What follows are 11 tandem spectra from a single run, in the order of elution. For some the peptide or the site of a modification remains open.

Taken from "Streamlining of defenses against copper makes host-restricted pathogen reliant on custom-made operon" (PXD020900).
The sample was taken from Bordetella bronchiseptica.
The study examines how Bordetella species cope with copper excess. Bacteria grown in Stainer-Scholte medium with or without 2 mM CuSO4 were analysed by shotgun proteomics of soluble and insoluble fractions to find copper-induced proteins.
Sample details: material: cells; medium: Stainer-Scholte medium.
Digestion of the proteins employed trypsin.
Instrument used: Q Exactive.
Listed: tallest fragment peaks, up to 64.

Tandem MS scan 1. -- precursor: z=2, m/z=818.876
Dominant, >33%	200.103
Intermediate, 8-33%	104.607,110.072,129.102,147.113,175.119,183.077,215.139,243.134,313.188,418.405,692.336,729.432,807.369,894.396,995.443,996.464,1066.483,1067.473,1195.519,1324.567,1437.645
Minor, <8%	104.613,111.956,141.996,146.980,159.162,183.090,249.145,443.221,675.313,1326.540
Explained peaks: y1 +K 147.113, y5 692.336, y6 +D 807.369, y7 +S 894.396, y8 +T 995.443, y9 +A 1066.483, y10 +E 1195.519, y11 +E 1324.567, y12 +I 1437.645, b2 +AQ 200.103, b3 +I 313.188, y1-H2O 129.102, y5-NH3 675.313, b2-NH3 183.077, int(IE-CO) 215.139, int(IE) 243.134
Proposed peptide: AQIEEATSDYD[Dehydrated]REK
Certainty: more likely than not
Lower-ranked matches: AQIEEATSDYDRE[Dehydrated]K, less likely

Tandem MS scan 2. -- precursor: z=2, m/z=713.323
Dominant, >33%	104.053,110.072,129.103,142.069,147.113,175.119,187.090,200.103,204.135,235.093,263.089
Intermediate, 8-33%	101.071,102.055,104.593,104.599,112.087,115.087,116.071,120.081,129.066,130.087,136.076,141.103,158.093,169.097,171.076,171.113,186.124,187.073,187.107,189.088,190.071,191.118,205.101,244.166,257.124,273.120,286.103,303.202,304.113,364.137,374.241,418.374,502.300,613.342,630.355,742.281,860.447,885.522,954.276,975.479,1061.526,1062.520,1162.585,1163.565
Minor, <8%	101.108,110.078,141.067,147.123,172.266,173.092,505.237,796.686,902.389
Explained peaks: y1 +K 147.113, y2 +G 204.135, y3 +V 303.202, y4 +A 374.241, y6 +GA 502.300, y7 +Q 630.355, y9 +TQ[Deamidated] 860.447, y10 +D 975.479, y11 +S 1062.520, y12 +T 1163.565, b2 +MM 263.089, b3 +T 364.137, y1-H2O 129.103, y1-NH3 130.087, y2-H2O 186.124, y2-NH3 187.107, a2 235.093, int(GAA) 200.103, int(QGA) 257.124, int(TSD-H2O) 286.103, int(TSD) 304.113, Q immonium 101.071, K immonium 101.108, M immonium 104.053
Proposed peptide: MMTSDTQ[Deamidated]QGAAVGK
Certainty: highly likely
Modified residues: deamidation on Q7
Bond coverage: 10 of 13

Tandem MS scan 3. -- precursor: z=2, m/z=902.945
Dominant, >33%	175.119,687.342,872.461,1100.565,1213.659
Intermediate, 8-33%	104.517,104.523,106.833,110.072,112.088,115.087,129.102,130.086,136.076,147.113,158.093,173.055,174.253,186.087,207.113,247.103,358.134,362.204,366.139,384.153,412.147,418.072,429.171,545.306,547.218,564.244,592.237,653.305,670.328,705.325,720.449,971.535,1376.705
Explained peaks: y1 +K 147.113, y4 +GGT 362.204, y7 +PNN 687.342, y9 +GK 872.461, y10 +V 971.535, y11 +E 1100.565, y12 +L 1213.659, y13 +Y 1376.705, b2 +N[Deamidated]G 173.055, b4 +GQ 358.134, b5 +A 429.171, b6 +Y 592.237, b7 +L 705.325, y1-H2O 129.102, y1-NH3 130.086, y7-NH3 670.328, b5-NH3 412.147, a6 564.244, int(GQ-CO) 158.093, int(GQ) 186.087, Y immonium 136.076
Proposed peptide: N[Deamidated]GGQAYLEVGKPNNGGTK
Certainty: highly likely
Modified residues: deamidation on N1
Bond coverage: 10 of 17

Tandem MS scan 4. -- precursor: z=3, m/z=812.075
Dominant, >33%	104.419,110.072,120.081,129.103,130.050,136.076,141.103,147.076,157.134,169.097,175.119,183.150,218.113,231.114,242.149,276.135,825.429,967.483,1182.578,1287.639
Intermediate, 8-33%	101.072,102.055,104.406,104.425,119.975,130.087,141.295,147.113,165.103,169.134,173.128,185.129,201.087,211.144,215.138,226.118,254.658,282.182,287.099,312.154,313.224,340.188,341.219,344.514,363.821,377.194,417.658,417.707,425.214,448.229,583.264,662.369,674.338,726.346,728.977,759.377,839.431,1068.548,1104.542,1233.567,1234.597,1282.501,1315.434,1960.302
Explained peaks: y1 +R 175.119, y3 +MA 377.194, y4 +A 448.229, y6 +TL 662.369, y7 +Y 825.429, y9 +DK 1068.548, y10 +N 1182.578, b2 +AP 169.097, b3 +I 282.182, b12-H2O 1234.597, a2 141.103, int(NN[Deamidated]G) 287.099, int(PIE) 340.188, E immonium 102.055, Y immonium 136.076
Proposed peptide: APIENEANN[Deamidated]GLKNDKYTLAMAR
Certainty: about even
Lower-ranked matches: APIENEANNGLKNDKYTLAMAR selected as M+1, less likely; APIEN[Deamidated]EANNGLKNDKYTLAMAR, less likely; APIENEAN[Deamidated]NGLKNDKYTLAMAR, less likely

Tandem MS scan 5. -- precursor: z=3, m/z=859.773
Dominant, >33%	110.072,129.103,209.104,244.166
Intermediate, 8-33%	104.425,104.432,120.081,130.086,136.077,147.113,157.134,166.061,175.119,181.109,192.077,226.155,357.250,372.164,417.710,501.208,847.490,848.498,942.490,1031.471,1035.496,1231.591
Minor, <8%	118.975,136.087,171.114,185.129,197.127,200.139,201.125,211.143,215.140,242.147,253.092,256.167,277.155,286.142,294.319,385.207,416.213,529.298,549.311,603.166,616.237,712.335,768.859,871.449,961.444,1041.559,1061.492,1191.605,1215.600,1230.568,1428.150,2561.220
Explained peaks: y1 +K 147.113, y2 +P 244.166, y4 +GD 416.213, y5 +L 529.298, y8 +IND 871.449, y9 +A 942.490, y10 +V 1041.559, b2 +AH 209.104, b3 +Y 372.164, b4 +E 501.208, b5 +N[Deamidated] 616.237, b12++ 712.335, y1-H2O 129.103, y1-NH3 130.086, y2-H2O 226.155, a2 181.109, int(AI-CO) 157.134, int(VA) 171.114, int(AI) 185.129, int(HD) 253.092, int(DLG) 286.142, H immonium 110.072, Y immonium 136.077
Proposed peptide: AHYEN[Deamidated]GKKHDIEIVAINDLGDPK
Certainty: highly likely
Modified residues: deamidation on N5
Bond coverage: 12 of 22

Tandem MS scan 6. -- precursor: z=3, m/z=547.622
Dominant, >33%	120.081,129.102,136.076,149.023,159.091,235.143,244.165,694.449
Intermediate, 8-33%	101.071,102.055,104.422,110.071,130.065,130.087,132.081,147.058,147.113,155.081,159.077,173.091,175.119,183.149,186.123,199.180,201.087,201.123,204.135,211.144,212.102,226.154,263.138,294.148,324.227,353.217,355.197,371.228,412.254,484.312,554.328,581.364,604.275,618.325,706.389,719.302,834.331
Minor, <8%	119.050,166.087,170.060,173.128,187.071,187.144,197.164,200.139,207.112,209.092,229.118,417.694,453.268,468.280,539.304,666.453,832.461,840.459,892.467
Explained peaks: y1 +K 147.113, y2 +P 244.165, y5 +GC[Carbamidomethyl]E[Methyl] 604.275, y6 +D 719.302, y7 +D 834.331, b3 +KLE 371.228, b4 +P 468.280, b5 +I 581.364, b6 +L 694.449, y1-H2O 129.102, y1-NH3 130.087, y2-H2O 226.154, b3-H2O 353.217, b8-NH3++ 453.268, a6 666.453, int(PIL) 324.227, E immonium 102.055
Proposed peptide: KLEPILIDDGC[Carbamidomethyl]E[Methyl]PK
Certainty: more likely than not
Lower-ranked matches: KLEPILIDD[Methyl]GC[Carbamidomethyl]EPK, less likely

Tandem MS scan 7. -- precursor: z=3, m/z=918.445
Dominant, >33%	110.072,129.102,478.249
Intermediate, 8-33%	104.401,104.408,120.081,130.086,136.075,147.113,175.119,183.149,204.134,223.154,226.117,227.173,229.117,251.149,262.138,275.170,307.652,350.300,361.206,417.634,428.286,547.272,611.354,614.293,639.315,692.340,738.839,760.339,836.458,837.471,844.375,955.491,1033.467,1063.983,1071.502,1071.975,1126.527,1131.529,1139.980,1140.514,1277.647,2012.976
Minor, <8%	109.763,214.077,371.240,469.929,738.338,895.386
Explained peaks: y1 +K 147.113, y2 +D 262.138, y3 +V 361.206, y5 +HI 611.354, y7 +PQ 836.458, y12 1277.647, b5 614.293, b5++ 307.652, b8 +IID 955.491, b8++ 478.249, b13++ 738.338, b15++ +PD 844.375, y1-H2O 129.102, y1-NH3 130.086, int(HI-CO) 223.154, int(PQ) 226.117, int(II) 227.173, int(DI) 229.117, int(HI) 251.149, H immonium 110.072, b13++ M+1 738.839
Proposed peptide: RRGEDIIDMSMGNPDGATPQHIVDK selected as M+1
Certainty: highly likely
Modified residues: none
Bond coverage: 9 of 24

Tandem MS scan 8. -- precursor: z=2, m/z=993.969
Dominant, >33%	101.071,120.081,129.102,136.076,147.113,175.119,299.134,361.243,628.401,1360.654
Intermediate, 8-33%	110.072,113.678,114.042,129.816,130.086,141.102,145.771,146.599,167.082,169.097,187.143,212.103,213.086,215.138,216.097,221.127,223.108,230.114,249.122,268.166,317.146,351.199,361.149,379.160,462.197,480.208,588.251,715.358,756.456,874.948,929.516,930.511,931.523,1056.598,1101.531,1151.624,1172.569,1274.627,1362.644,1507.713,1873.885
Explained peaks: y1 +K 147.113, y3 +TI 361.243, y6 +PAV 628.401, y7 +Q 756.456, y10 +DDN[Deamidated] 1101.531, y11 +A 1172.569, y13 +ST 1360.654, y14 +F 1507.713, b3 +YSQ 379.160, b4 +T 480.208, y1-H2O 129.102, y1-NH3 130.086, b3-H2O 361.149, b4-H2O 462.197, a2 223.108, int(PA-CO) 141.102, int(PA) 169.097, int(TI-CO) 187.143, int(QT-H2O) 212.103, int(TI) 215.138, int(SQ) 216.097, int(TF-CO) 221.127, int(QT) 230.114, int(TF) 249.122, int(PAV) 268.166, int(SQT-H2O) 299.134, int(SQT) 317.146, Q immonium 101.071, F immonium 120.081, Y immonium 136.076
Proposed peptide: YSQTFSTADDN[Deamidated]QPAVTIK
Certainty: highly likely
Modified residues: deamidation on N11
Bond coverage: 9 of 17

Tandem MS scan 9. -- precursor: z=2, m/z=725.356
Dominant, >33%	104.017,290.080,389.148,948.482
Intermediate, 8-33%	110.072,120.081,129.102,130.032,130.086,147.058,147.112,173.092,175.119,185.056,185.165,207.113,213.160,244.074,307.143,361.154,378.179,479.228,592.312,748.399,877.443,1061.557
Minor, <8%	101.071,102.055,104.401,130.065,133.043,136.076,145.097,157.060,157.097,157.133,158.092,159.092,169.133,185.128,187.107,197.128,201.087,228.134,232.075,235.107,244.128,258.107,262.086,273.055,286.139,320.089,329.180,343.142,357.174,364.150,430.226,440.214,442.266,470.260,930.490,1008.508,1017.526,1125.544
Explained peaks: nothing assigned
Proposed peptide: unknown

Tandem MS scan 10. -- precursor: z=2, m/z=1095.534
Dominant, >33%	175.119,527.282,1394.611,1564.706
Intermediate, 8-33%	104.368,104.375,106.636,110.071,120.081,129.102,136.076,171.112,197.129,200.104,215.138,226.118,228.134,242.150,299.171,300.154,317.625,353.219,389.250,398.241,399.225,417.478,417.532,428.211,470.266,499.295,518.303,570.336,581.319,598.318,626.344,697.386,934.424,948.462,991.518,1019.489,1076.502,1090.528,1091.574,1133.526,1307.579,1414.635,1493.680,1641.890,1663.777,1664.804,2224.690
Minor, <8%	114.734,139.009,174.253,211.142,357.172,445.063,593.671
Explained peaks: y1 +R 175.119, y3 +TL 389.250, y4 +E 518.303, y7 +QC[Carbamidomethyl]Q 934.424, y9 +AA 1076.502, y10 +G 1133.526, y11 +C[Propionamide] 1307.579, y12 +S 1394.611, y13 +V 1493.680, y14 +A 1564.706, y15 +V 1663.777, b3 +GAV 228.134, b4 +A 299.171, b5 +E 428.211, b6 +V 527.282, b7 +V 626.344, b8 +A 697.386, int(AV) 171.112, int(TL-H2O) 197.129, int(AQ) 200.104, int(TL) 215.138, int(AVA) 242.150, int(VAE) 300.154, int(VAEV) 399.225
Proposed peptide: GAVAEVVAVSC[Propionamide]GAAQC[Carbamidomethyl]QETLR
Certainty: highly likely
Modified residues: propionamide on C11 and carbamidomethylation on C16
Bond coverage: 14 of 20

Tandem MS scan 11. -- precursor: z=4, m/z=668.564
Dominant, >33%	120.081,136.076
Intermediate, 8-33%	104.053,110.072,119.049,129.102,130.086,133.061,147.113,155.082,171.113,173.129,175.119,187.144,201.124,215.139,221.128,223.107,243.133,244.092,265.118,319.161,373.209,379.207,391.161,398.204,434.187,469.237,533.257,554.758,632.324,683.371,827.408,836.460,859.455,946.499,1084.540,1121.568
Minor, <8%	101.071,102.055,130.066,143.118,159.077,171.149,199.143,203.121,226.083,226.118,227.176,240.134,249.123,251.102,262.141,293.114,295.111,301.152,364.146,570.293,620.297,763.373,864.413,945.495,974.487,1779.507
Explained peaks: y1 +K 147.113, y2 +D 262.141, y3 +G 319.161, y4 +N[Deamidated] 434.187, y5 +V 533.257, y6 +V 632.324, y7 +M 763.373, b3 +FDT 364.146, y1-H2O 129.102, y1-NH3 130.086, y3-H2O 301.152, b17-H2O++ 864.413, M immonium 104.053, H immonium 110.072, F immonium 120.081, Y immonium 136.076
Proposed peptide: FDTAHGKFPGTVTVDGDYMVVN[Deamidated]GDK
Certainty: highly likely
Modified residues: deamidation on N22
Bond coverage: 8 of 24